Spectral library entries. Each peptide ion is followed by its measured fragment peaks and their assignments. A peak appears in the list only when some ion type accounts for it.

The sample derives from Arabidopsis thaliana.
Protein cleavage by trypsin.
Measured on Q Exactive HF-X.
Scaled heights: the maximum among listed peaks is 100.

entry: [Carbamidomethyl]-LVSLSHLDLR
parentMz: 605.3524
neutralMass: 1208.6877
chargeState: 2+
Ion m/z	Abundance	ion
110.071	8	Imm-H
143.118	100	a1
158.092	4	y1-17
173.128	4	int SL-28
175.119	27	y1
201.124	5	int SL
242.186	65	a2
270.181	10	b2
271.179	3	y2-17
288.203	55	y2
339.203	10	b3-18
357.212	7	b3
403.230	3	y3
453.207	3	int SHLD
470.766	4	y8(2+)
516.315	3	y4
653.369	6	y5
740.406	13	y6
853.495	9	y7
922.505	5	b8
940.522	55	y8
1039.592	11	y9
Assignment confidence: 85%